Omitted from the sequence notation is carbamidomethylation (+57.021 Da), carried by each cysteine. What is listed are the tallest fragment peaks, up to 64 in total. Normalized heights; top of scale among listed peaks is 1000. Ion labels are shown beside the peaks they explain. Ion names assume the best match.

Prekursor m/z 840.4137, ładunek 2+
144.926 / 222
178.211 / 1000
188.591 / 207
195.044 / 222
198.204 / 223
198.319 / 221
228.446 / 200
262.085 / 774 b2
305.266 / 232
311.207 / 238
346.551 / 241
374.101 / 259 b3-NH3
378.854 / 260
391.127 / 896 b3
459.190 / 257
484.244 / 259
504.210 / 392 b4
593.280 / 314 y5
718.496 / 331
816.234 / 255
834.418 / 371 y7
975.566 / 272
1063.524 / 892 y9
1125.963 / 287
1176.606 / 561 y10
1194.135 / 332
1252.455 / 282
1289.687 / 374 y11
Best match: M(+15.99)NELLTQQLTDETK - probable
Order not fixed by the main ion series: M1-N2, T6-Q7, Q8-L9, T10-K14

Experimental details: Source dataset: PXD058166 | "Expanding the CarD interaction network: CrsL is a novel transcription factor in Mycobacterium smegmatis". The sample under study is from Mycolicibacterium smegmatis. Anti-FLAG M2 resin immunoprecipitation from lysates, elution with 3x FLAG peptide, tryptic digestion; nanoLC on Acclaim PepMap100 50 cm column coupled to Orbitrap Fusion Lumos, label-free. Recorded for this sample: material: cells; genotype: wild type (untagged); time: stationary phase (24 h); medium: Middlebrook 7H9 with 0.2% glycerol and 0.05% Tween 80; extract: anti-FLAG immunoprecipitation eluate. Cleavage enzyme: trypsin. Mass spectrometer: Orbitrap Fusion Lumos. Fragmentation method: HCD.